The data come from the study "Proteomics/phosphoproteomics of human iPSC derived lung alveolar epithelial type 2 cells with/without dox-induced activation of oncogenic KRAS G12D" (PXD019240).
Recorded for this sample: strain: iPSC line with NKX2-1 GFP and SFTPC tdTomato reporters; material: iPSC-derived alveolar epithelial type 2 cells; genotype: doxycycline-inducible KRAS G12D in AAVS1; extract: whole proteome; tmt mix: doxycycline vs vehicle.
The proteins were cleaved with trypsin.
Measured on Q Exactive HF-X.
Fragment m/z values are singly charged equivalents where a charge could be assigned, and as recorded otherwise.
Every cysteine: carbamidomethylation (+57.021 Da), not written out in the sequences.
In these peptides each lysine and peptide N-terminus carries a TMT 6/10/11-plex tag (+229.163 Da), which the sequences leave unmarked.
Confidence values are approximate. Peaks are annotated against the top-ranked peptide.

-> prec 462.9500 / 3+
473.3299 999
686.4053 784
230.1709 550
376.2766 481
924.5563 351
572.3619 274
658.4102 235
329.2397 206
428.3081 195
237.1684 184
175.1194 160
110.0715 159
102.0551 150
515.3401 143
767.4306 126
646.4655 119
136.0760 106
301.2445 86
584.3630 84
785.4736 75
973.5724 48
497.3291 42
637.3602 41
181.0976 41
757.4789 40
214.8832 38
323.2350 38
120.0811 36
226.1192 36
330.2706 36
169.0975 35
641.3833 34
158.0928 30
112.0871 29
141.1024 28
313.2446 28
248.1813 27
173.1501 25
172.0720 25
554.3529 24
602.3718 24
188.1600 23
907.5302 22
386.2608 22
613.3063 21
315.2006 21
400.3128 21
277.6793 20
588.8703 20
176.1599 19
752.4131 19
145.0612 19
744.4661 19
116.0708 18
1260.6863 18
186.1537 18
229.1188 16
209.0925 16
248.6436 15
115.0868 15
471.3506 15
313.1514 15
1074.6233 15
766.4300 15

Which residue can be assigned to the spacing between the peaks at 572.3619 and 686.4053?
Gap 114.0434: asparagine (N), residue mass 114.0429.

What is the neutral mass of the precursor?
1385.828 Da. Working: subtract the proton mass 1.00728 from the m/z, then multiply by 3.

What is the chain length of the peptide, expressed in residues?
Length: 9 residues.

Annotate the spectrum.
376.2766 is y(1), 473.3299 is y(2), 237.1684 is y(2)^2, 602.3718 is y(3), 329.2397 is b(1), 428.3081 is b(2), 515.3401 is b(3), 572.3619 is b(4), 686.4053 is b(5), 785.4736 is b(6), 584.3630 is y(3)-18, 497.3291 is b(3)-18, 554.3529 is b(4)-18, 301.2445 is a(1), 400.3128 is a(2), 658.4102 is a(5), 757.4789 is a(6), 145.0612 is internal SG, 172.0720 is internal GN, 229.1188 is internal VE, 102.0551 is E immonium, 230.1709 is intact tag

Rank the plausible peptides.
VVSGNVEPK (confidence 0.99)